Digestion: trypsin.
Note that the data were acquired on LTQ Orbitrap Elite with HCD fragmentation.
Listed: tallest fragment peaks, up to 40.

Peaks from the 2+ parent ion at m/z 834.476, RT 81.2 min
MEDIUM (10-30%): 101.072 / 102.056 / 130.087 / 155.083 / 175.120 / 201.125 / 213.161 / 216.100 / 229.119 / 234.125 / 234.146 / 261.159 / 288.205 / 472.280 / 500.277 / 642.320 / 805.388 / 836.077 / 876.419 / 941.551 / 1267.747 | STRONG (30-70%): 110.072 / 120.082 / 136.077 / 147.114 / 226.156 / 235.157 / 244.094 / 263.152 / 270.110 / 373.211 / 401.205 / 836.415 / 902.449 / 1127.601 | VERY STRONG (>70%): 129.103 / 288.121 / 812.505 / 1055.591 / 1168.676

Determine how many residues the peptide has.
15 amino acid residues.

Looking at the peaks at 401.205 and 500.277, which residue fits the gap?
The gap equals 99.072 and corresponds to valine (V), which has a residue mass of 99.068.

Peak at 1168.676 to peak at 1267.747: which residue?
Measured gap 99.071 versus residue mass 99.068: a match to valine (V).

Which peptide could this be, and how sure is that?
{"ATDLVINEPGKLELR": "confident"}

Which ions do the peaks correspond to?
[(288.121, "b3"), (812.505, "y7"), (1168.676, "y10"), (1055.591, "y9"), (401.205, "b4"), (270.110, "b3-18"), (373.211, "a4"), (244.094, "int(NE)"), (1267.747, "y11"), (500.277, "b5"), (175.120, "y1"), (288.205, "y2"), (201.125, "int(DL-28)"), (216.100, "int(NE-28)"), (229.119, "int(DL)"), (941.551, "y8"), (102.056, "imm(E)"), (472.280, "a5"), (155.083, "b2-18"), (213.161, "int(LV)")]

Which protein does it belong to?
Isocitrate dehydrogenase [NADP] (IDP1, A0A1D8PHH7), residues 170 to 184.

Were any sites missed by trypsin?
missed=1; after K11.

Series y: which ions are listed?
y1, y2, y7, y8, y9, y10 and y11.